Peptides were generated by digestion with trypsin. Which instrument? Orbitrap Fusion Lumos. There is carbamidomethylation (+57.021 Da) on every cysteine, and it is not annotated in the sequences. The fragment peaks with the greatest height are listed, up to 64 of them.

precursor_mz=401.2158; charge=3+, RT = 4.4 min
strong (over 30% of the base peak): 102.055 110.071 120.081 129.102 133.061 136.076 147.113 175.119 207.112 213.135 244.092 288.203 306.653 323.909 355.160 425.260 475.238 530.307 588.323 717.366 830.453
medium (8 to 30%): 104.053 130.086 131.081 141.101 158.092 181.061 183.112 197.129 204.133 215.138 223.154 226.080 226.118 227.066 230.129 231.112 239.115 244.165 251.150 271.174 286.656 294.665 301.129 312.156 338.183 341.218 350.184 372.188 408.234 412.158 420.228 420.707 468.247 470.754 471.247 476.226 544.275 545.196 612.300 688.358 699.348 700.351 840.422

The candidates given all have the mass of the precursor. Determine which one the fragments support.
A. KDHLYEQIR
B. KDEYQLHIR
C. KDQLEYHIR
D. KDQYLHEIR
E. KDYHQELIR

Answer: C
Count of matched b and y ions: 2 for A, 4 for B, 9 for C, 4 for D and 2 for E.

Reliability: 0.99
Fragment assignments: 102.055 (imm E), 110.071 (imm H), 136.076 (imm Y), 158.092 (y1-17), 175.119 (y1), 213.135 (y3^2), 223.154 (HI-28 internal), 226.118 (b2-18), 244.092 (DQ internal), 251.150 (HI internal), 271.174 (y2-17), 288.203 (y2), 294.665 (y4^2), 301.129 (YH internal), 350.184 (y5-18^2), 355.160 (b3-17), 372.188 (b3), 408.234 (y3-17), 425.260 (y3), 468.247 (b4-17), 470.754 (y7-18^2), 471.247 (y7-17^2), 588.323 (y4), 699.348 (y5-18), 717.366 (y5), 830.453 (y6)